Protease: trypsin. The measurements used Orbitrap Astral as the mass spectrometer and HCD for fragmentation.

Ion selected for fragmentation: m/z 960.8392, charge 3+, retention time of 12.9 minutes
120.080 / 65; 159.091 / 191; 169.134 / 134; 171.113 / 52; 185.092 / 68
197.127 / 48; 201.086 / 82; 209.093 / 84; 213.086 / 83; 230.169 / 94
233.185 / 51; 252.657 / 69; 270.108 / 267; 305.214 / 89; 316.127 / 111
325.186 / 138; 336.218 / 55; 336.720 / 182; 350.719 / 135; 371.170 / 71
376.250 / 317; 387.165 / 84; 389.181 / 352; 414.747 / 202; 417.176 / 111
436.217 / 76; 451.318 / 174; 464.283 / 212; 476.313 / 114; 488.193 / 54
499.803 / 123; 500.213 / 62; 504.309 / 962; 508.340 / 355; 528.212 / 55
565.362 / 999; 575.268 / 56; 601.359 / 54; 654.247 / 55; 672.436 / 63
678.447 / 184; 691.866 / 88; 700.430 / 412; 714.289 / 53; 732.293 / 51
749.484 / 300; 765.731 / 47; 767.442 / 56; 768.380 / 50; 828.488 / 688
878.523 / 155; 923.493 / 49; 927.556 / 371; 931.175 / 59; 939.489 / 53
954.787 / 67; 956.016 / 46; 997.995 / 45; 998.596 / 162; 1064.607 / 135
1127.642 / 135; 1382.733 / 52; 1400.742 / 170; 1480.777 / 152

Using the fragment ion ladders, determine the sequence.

The precursor at m/z 960.8392, charge 3+, has a neutral mass of 2879.496 Da.

y series, reading in from the C-terminus, initial value water plus a proton (19.018):
y1 451.318: +432.300 = K(+304.21)
y2 508.340: +57.022 = G
y3 565.362: +57.022 = G
y4 678.447: +113.085 = L/I
y5 749.484: +71.037 = A
y6 878.523: +129.039 = E
y7 1064.607: +186.084 = W
y ion 1480.777: +416.170 = a gap of unknown composition
From the final y ion to the full peptide (MH+): 1399.73 = a gap of unknown composition

b-ion ladder, read starting at the N-terminus, from a single proton (1.007):
b1 376.250: +375.243 = A with the terminal +304.21
b2 504.309: +128.059 = Q
b3 601.359: +97.050 = P
b4 700.430: +99.071 = V
b5 828.488: +128.058 = Q
b6 927.556: +99.068 = V
b7 998.596: +71.040 = A
b8 1127.642: +129.046 = E
b ion 1400.742: +273.100 = a gap that fits C(+57.02) + L/I, or S + W (order open)

What the steps support is [+304.2071]-AQPVQVAE<gap 273.100><gap 416.170>WEALGGK[+304.2071]; they leave the rest open. Each L may be isoleucine.

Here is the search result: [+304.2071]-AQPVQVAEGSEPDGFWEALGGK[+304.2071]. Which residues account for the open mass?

The gap of 273.100 is GSE, calculated 273.096.
The gap of 416.170 is PDGF, calculated 416.170.
Its calculated mass is 2879.495 Da, and the precursor gives 2879.496.

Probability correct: 0.99
Ions assigned: immonium F at 120.080, immonium W at 159.091, PV-CO internal at 169.134, VA internal at 171.113, PD-CO internal at 185.092, PV internal at 197.127, AE internal at 201.086, PD internal at 213.086, PDG internal at 270.108, intact tag at 305.214, WE internal at 316.127, QPV internal at 325.186, b1 at 376.250, WEA internal at 387.165, PDGF internal at 417.176, y1 at 451.318, a2 at 476.313, b2 at 504.309, y2 at 508.340, y3 at 565.362, b3 at 601.359, a4 at 672.436, y4 at 678.447, b4 at 700.430, PDGFWE internal at 732.293, y5 at 749.484, b5 at 828.488, y6 at 878.523, b6 at 927.556, b7 at 998.596, y7 at 1064.607, b8 at 1127.642, b11-H2O at 1382.733, b11 at 1400.742, y11 at 1480.777